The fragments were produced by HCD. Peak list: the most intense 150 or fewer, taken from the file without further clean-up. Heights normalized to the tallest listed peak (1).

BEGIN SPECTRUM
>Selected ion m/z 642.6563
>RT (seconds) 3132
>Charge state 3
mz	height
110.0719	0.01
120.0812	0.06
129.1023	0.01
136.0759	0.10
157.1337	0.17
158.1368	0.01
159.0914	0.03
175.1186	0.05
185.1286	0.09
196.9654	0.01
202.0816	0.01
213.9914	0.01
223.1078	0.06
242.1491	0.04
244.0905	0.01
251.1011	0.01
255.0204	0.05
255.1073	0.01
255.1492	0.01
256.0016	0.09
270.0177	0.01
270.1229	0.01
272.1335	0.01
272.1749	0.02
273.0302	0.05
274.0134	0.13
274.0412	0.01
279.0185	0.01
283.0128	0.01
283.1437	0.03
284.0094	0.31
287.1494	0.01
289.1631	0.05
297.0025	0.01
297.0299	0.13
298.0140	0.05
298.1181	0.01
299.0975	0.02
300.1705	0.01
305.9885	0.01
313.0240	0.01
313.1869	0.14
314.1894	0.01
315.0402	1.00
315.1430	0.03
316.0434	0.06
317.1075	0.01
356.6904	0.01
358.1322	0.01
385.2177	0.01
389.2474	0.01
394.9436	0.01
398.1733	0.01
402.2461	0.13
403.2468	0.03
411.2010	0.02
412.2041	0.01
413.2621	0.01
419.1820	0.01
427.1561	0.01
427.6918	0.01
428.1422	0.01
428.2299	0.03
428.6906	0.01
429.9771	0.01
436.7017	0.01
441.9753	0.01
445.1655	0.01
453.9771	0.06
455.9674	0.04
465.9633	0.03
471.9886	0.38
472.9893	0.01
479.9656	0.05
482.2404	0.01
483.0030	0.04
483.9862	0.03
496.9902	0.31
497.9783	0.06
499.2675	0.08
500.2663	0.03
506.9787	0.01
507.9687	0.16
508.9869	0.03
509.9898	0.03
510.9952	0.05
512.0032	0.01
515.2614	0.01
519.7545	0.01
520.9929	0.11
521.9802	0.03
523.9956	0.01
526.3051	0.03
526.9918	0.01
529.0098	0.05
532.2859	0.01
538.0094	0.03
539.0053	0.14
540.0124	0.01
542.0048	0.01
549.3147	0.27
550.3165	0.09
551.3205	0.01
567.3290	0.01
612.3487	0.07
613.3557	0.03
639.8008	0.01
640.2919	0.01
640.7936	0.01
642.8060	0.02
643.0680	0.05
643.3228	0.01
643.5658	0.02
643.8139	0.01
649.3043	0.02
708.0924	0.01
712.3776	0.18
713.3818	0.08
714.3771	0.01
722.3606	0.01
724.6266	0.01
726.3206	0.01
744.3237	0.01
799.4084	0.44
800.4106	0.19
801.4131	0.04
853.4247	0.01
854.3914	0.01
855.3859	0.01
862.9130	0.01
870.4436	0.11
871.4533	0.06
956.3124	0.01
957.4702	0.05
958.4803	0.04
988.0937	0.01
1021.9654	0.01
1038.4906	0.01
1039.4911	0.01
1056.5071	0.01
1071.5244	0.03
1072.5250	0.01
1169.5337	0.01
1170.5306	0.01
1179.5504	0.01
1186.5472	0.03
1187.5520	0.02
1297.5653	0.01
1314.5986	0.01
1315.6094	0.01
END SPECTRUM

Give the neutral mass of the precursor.
First m/z − 1.00728, then × 3: 1924.947 Da.

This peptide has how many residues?
16 amino acid residues.

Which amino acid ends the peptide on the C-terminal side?
R, arginine.

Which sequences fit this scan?
1) AIQWLQDNSASYFLNR: confident

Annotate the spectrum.
120.08 F immonium, 136.08 Y immonium, 157.13 a2, 158.14 a2 isotope, 159.09 W immonium, 175.12 y1, 185.13 b2, 272.13 y2-NH3, 289.16 y2, 299.10 internal-DNS-H2O, 313.19 b3, 314.19 b3 isotope, 317.11 internal-DNS, 356.69 y5++, 385.22 y3-NH3, 398.17 internal-SYF, 402.25 y3, 403.25 y3 isotope, 428.23 internal-IQW, 445.17 internal-QDNS, 482.24 b4-NH3, 499.27 b4, 500.27 b4 isotope, 532.29 y4-NH3, 549.31 y4, 550.32 y4 isotope, 551.32 y4 2nd isotope, 612.35 b5, 613.36 b5 isotope, 712.38 y5, 713.38 y5 isotope, 799.41 y6, 800.41 y6 isotope, 801.41 y6 2nd isotope, 853.42 y7-NH3, 862.91 y14-NH3++, 870.44 y7, 871.45 y7 isotope, 957.47 y8, 958.48 y8 isotope, 1038.49 b9-H2O, 1039.49 b9-NH3, 1056.51 b9, 1071.52 y9, 1072.53 y9 isotope, 1169.53 y10-NH3, 1170.53 y10-NH3 isotope, 1186.55 y10, 1187.55 y10 isotope, 1297.57 y11-NH3, 1314.60 y11, 1315.61 y11 isotope

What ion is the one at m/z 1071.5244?
What appears at m/z 1071.5244 is y9, namely the last 9 residues (NSASYFLNR), charge 1+.

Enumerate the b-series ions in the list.
b2, b3, b4, b5 and b9.